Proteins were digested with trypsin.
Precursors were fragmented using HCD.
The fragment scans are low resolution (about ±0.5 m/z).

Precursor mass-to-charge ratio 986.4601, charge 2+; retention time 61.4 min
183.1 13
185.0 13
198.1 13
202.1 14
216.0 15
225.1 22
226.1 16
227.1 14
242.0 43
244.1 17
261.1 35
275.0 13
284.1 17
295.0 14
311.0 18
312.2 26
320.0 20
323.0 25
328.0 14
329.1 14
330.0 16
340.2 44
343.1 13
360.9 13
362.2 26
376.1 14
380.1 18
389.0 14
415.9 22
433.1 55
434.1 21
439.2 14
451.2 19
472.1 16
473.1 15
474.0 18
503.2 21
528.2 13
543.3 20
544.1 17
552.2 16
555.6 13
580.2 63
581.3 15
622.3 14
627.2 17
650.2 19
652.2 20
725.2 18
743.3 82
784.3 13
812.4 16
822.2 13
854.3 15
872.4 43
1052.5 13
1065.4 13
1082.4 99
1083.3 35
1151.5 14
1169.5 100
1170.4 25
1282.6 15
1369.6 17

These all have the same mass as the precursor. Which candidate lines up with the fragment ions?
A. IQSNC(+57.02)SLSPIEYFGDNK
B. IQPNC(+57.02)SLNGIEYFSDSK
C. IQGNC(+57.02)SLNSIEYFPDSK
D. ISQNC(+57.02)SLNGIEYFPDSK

Answer: A, IQSNC(+57.02)SLSPIEYFGDNK. For the b and y ions, the match counts are 13 for A, 2 for B, 2 for C and 6 for D.

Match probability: 99%
Explained peaks: 225.1 (b2-NH3), 242.0 (b2), 244.1 (y2-NH3), 261.1 (y2), 311.0 (b3-H2O), 312.2 (b3-NH3), 329.1 (b3), 376.1 (y3), 433.1 (y4), 434.1 (y4+i), 580.2 (y5), 581.3 (y5+i), 725.2 (y6-H2O), 743.3 (y6), 854.3 (y7-H2O), 872.4 (y7), 1082.4 (y9), 1083.3 (y9+i), 1151.5 (y10-H2O), 1169.5 (y10), 1170.4 (y10+i), 1282.6 (y11), 1369.6 (y12)